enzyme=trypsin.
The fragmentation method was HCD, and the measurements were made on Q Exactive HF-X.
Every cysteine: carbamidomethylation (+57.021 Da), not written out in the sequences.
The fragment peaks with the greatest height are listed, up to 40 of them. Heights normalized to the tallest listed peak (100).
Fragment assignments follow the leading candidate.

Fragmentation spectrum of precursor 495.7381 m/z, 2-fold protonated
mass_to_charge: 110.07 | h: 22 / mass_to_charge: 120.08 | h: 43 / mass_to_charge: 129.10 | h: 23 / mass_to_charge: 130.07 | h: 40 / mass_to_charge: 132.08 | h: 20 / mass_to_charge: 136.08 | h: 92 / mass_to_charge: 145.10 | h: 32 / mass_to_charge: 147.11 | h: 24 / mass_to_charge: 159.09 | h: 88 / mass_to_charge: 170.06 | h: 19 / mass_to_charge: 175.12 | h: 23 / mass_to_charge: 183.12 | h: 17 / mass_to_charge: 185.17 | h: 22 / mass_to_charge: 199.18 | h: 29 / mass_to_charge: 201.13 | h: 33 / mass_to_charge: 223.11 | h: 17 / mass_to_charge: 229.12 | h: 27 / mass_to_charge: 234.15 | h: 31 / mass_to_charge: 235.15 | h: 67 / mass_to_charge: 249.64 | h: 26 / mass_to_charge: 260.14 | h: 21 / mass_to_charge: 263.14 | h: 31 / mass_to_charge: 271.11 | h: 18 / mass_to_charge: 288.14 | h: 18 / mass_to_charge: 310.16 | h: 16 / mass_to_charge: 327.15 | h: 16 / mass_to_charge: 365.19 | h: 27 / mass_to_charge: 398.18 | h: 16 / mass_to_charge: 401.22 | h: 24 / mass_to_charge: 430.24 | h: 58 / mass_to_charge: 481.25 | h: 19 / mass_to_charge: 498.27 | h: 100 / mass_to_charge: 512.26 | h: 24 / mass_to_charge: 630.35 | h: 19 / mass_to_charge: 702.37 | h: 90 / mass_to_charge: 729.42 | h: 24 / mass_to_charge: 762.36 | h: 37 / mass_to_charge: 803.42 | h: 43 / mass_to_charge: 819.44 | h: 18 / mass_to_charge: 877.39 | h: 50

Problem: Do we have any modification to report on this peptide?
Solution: No, nothing to report.

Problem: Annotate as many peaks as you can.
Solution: 120.08 = Imm-F, 129.10 = y1-H2O, 136.08 = Imm-Y, 147.11 = y1, 201.13 = a2, 229.12 = b2, 234.15 = y2, 365.19 = y3, 398.18 = int. SYF, 512.26 = y4, 762.36 = y6, 877.39 = y7

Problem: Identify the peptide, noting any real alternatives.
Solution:
* IDSYFMSK, probability 90%
Likely also present: WTGFPPER/2 at m/z 495.25, with 175.12 = y1, 288.14 = b2, 401.22 = y3, 498.27 = y4, 702.37 = y6, 803.42 = y7